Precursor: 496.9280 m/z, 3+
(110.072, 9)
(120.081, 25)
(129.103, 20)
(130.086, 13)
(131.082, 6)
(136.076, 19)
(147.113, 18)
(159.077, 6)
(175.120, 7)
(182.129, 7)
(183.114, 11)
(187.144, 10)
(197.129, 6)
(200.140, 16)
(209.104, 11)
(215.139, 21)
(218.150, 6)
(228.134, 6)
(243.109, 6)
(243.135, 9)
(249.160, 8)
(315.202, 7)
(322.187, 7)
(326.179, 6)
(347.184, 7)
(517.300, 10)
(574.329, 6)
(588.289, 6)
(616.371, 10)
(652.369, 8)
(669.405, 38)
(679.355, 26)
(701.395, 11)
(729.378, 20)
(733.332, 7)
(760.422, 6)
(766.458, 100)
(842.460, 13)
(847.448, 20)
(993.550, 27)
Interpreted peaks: 147.113 -> y1; 517.300 -> y5; 616.371 -> y6; 842.460 -> y8; 129.103 -> y1-18; 130.086 -> y1-17; 249.160 -> a2; 136.076 -> Y immonium
Top hit: IYQNQPEVAEGIK
Posterior probability: 90%
Alternatives: none in contention
Mods: none
Elemental formula: C66H105N17O22
Calculated mass: 1487.7620 Da
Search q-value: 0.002
Precursor neutral mass: 1487.762 Da

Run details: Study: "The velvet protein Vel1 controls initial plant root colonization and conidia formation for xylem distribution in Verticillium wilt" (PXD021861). Origin (species): Verticillium dahliae JR2. The study characterises the four velvet proteins of the plant-pathogenic fungus Verticillium dahliae (Vel1, Vel2, Vel3, Vos1) in development, secondary metabolism and tomato infection. For the proteomics part, GFP-tagged velvet proteins were affinity-purified from vegetative mycelium with GFP-Trap beads and compared with free GFP and wild-type controls to find interaction partners. Experimental condition: strain: JR2; material: mycelium; medium: potato dextrose medium; time: 72 h growth; extract: GFP-Trap affinity pull-down. Protein digestion was performed with trypsin. Instrument = Q Exactive HF. Multiply charged fragments may be listed at their singly charged m/z, since the data were charge-deconvoluted.